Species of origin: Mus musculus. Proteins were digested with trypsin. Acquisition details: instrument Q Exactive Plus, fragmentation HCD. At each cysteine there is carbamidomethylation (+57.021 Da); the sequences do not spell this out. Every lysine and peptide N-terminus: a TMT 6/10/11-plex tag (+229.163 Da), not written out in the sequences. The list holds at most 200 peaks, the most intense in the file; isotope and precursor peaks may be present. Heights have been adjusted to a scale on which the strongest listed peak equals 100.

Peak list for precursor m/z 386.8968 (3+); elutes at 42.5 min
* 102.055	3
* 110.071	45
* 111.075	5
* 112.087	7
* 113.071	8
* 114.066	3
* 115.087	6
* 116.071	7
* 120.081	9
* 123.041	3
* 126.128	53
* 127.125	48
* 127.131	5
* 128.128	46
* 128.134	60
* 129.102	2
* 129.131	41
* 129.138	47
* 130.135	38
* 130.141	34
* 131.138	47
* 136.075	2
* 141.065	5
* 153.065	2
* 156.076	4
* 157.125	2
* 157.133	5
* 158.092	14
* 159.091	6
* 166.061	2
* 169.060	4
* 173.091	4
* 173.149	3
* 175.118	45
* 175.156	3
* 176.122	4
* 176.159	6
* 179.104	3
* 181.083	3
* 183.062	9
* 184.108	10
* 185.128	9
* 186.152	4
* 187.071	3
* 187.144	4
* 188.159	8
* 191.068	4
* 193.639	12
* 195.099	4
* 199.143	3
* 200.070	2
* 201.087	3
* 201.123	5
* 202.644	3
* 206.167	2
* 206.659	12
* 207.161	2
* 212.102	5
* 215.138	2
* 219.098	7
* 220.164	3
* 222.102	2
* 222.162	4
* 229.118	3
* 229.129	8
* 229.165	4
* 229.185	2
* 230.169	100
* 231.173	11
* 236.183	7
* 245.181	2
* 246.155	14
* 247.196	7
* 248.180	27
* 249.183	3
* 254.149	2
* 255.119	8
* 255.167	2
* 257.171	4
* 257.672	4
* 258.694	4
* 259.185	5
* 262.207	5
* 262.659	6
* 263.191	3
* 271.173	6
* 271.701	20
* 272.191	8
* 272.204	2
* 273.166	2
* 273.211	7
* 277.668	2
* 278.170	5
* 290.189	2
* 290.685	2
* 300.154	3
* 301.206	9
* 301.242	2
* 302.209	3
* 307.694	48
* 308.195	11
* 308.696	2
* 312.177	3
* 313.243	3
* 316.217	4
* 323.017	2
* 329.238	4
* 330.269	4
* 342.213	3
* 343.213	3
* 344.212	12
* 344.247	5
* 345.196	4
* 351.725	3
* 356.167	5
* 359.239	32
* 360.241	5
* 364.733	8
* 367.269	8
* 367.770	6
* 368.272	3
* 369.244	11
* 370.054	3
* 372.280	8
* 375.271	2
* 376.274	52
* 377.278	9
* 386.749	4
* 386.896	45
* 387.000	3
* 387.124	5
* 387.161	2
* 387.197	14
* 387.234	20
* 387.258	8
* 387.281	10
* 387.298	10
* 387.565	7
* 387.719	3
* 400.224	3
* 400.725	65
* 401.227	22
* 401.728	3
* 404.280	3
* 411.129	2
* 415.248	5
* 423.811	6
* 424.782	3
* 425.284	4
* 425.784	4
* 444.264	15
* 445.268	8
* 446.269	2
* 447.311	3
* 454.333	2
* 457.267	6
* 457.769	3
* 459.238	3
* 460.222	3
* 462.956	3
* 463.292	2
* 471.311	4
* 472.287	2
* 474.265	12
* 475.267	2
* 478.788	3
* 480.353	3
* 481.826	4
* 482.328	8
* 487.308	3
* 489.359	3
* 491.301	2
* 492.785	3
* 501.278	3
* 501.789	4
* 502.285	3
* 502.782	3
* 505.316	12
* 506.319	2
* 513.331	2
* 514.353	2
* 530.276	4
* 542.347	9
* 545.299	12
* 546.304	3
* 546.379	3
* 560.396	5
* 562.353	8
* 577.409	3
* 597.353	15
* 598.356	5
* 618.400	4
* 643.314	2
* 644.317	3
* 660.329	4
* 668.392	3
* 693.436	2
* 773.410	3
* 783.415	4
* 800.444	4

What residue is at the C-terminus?
R, arginine.

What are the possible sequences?
* RLDADLAR | 0.99

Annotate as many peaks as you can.
230.169 = intact tag, 400.725 = b_5 2+, 128.134 = tag reporter, 126.128 = tag reporter, 307.694 = b_3 2+, 127.125 = tag reporter, 131.138 = tag reporter, 129.138 = tag reporter, 128.128 = tag reporter, 175.118 = y_1, 386.896 = precursor 3+, 129.131 = tag reporter, 130.135 = tag reporter, 130.141 = tag reporter, 359.239 = y_3, 401.227 = b_5 2+ 13C, 597.353 = b_3-NH3, 158.092 = y_1-NH3, 246.155 = y_2, 193.639 = b_1 2+, 545.299 = y_5, 474.265 = y_4, 231.173 = intact tag 13C, 308.195 = b_3 2+ 13C, 229.129 = y_2-NH3, 482.328 = b_2-NH3, 112.087 = imm. R-NH3, 457.267 = b_6 2+, 127.131 = tag reporter, 360.241 = y_3 13C, 598.356 = b_3-NH3 13C, 660.329 = y_6, 176.122 = y_1 13C, 800.444 = b_5, 783.415 = b_5-NH3, 546.304 = y_5 13C, 668.392 = b_4-NH3, 401.728 = b_5 2+ 13C2, 457.769 = b_6 2+ 13C, 343.213 = b_4 2+, 492.785 = b_7 2+, 300.154 = int LDA, 773.410 = y_7, 342.213 = y_3-NH3, 308.696 = b_3 2+ 13C2, 475.267 = y_4 13C

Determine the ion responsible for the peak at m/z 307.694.
Peak m/z 307.694 -> b_3 2+: the first 3 residues (RLD), charge 2+.